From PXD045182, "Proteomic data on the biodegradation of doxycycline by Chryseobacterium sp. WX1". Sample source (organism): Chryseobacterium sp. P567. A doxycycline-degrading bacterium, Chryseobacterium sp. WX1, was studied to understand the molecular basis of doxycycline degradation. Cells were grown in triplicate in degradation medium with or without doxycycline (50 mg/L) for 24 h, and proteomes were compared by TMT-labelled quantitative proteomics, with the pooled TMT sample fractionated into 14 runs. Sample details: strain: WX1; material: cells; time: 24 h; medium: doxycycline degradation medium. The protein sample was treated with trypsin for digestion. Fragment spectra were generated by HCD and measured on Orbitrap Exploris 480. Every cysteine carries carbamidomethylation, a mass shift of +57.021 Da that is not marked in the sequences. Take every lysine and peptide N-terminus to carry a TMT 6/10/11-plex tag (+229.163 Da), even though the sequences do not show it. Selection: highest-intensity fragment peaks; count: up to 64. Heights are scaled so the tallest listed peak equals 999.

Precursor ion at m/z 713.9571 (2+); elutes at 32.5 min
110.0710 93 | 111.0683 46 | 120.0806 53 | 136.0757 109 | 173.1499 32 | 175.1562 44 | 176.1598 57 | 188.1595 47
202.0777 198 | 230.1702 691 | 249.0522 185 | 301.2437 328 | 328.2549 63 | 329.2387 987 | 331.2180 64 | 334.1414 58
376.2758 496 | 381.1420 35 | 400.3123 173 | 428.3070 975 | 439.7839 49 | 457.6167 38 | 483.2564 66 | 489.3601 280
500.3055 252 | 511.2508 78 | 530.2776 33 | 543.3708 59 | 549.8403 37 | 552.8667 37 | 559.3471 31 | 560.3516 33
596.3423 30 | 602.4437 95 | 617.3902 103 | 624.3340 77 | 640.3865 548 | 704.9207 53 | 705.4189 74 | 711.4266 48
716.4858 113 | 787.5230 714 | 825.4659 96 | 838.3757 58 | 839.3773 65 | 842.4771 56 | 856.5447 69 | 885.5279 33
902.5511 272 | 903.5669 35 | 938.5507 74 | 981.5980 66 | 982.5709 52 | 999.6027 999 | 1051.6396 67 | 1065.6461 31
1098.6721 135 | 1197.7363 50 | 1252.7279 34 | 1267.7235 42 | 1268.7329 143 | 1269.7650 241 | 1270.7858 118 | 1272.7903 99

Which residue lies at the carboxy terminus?
K, lysine.

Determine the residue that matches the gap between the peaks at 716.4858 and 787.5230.
Measured gap 71.0372 versus residue mass 71.0371: a match to alanine (A).

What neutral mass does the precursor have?
1425.900 Da, where the mass equals 2 times (m/z − 1.00728).

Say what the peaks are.
- y1, 376.2758
- y2, 489.3601
- y3, 602.4437
- y4, 716.4858
- y5, 787.5230
- y6, 902.5511
- y7, 999.6027
- y7++, 500.3055
- y8, 1098.6721
- y8++, 549.8403
- b1, 329.2387
- b2, 428.3070
- b4, 640.3865
- b5, 711.4266
- b6, 825.4659
- b7, 938.5507
- b8, 1051.6396
- y6-NH3, 885.5279
- y7-NH3, 982.5709
- a1, 301.2437
- a2, 400.3123
- internal PN(+0.98)ANI, 511.2508
- internal PN(+0.98)ANII, 624.3340
- intact tag, 230.1702

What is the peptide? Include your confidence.
VVPN(+0.98)ANIIK (very high)

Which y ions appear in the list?
y1, y2, y3, y4, y5, y6, y7 and y8.

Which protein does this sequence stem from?
N5-carboxyaminoimidazole ribonucleotide synthase (purK, A0A411DIV0, Chryseobacterium indologenes), residues 86 to 94.